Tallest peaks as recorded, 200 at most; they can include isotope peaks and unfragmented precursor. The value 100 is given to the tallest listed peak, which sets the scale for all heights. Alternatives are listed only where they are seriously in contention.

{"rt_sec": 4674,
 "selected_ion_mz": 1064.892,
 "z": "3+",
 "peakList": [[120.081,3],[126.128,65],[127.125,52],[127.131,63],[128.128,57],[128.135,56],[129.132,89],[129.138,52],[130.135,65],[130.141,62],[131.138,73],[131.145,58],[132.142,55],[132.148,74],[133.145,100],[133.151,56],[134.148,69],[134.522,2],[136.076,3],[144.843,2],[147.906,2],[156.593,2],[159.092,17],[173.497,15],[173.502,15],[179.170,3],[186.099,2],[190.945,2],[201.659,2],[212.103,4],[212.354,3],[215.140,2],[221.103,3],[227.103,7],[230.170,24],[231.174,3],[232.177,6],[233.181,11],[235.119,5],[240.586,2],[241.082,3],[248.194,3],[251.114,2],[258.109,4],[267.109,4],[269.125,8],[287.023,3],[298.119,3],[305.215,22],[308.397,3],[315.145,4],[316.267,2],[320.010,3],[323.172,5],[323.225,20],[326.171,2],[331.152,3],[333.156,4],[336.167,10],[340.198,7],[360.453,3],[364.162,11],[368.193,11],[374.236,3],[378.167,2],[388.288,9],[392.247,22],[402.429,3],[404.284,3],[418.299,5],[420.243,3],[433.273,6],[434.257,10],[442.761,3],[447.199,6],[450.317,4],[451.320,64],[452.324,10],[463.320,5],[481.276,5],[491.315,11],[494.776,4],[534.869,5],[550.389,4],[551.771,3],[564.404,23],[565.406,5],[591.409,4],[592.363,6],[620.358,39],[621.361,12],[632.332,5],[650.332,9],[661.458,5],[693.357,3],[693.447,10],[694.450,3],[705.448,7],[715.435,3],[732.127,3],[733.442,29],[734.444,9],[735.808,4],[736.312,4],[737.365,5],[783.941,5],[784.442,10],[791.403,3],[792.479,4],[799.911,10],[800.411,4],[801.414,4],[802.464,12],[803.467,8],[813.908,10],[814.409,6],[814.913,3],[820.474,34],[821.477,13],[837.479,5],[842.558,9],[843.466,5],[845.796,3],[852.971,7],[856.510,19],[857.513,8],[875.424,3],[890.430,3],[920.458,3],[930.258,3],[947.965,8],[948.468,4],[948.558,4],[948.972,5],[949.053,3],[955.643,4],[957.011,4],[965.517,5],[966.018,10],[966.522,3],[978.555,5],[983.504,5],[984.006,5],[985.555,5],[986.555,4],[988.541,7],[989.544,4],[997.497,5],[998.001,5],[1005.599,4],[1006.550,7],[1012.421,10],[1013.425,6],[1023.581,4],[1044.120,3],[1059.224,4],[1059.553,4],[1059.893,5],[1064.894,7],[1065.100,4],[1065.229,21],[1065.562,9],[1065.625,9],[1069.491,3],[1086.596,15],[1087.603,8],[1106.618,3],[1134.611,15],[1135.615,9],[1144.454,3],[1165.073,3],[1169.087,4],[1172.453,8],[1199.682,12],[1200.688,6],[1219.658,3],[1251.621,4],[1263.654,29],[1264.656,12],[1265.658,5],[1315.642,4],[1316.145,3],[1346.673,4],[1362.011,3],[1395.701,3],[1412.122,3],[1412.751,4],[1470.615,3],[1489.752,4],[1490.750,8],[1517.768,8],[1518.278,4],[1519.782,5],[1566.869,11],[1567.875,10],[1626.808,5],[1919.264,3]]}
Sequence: [+304.2071]-SVELSWQEPEHPNGVITEYEIK[+304.2071] [confident, 99%]
Modified residues: a TMTpro tag on the N-terminus and a TMTpro tag on K22
Intensity explained: 79%
Cleavages seen: 18 of 21
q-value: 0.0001
Residues the ladder does not order: P9-E10, P12-G14
Assigned peaks: reporter (126.13) | reporter (127.13) | reporter (127.13) | reporter (128.13) | reporter (128.14) | reporter (129.13) | reporter (129.14) | reporter (130.14) | reporter (130.14) | reporter (131.14) | reporter (131.15) | reporter (132.14) | reporter (132.15) | reporter (133.15) | reporter (133.15) | reporter (134.15) | immonium Y (136.08) | immonium W (159.09) | internal PN (212.10) | internal IT (215.14) | internal EP (227.10) | internal HP (235.12) | internal QE (258.11) | internal EH (267.11) | internal PNG (269.13) | tag ion (305.22) | internal WQ (315.15) | internal PEH (364.16) | internal PNGV (368.19) | b1+ (392.25) | y4-NH3++ (420.24) | y1+ (451.32) | y1+ isotope (452.32) | a2+ (463.32) | internal PNGVI (481.28) | b2+ (491.32) | y2+ (564.40) | y2+ isotope (565.41) | a3+ (592.36) | b3+ (620.36) | b3+ isotope (621.36) | y3+ (693.45) | y3+ isotope (694.45) | a4+ (705.45) | b4-H2O+ (715.44) | b4+ (733.44) | b4+ isotope (734.44) | y11++ (783.94) | a5+ (792.48) | b5-H2O+ (802.46) | b5-H2O+ isotope (803.47) | b11++ (813.91) | b11++ isotope (814.41) | b11++ 2nd isotope (814.91) | b5+ (820.47) | b5+ isotope (821.48) | y12-H2O++ (843.47) | y4+ (856.51) | y4+ isotope (857.51) | b14++ (947.97) | b14++ isotope (948.47) | b14++ 2nd isotope (948.97) | y14-NH3++ (957.01) | y14++ (965.52) | y14++ isotope (966.02) | y14++ 2nd isotope (966.52) | a6+ (978.56) | y5+ (985.56) | y5+ isotope (986.56) | b6-H2O+ (988.54) | b6-H2O+ isotope (989.54) | b15++ (997.50) | b15++ isotope (998.00) | b6+ (1006.55) | prec-NH3+++ (1059.22) | prec-NH3+++ isotope (1059.55) | prec-NH3+++ 2nd isotope (1059.89) | prec+++ (1064.89) | prec+++ isotope (1065.23) | prec+++ 2nd isotope (1065.56) | y6+ (1086.60) | y6+ isotope (1087.60) | a7+ (1106.62) | b7+ (1134.61) | b7+ isotope (1135.62) | b18++ (1169.09) | y7+ (1199.68) | y7+ isotope (1200.69) | b8+ (1263.65) | b8+ isotope (1264.66) | b8+ 2nd isotope (1265.66) | b10+ (1489.75) | y11+ (1566.87) | y11+ isotope (1567.88) | b11+ (1626.81)

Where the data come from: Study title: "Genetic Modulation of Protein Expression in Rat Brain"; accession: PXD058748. Organism of origin: Rattus norvegicus. Sample details: material: whole brain. Protein cleavage by trypsin. The measurements used Orbitrap Fusion as the mass spectrometer and HCD for fragmentation.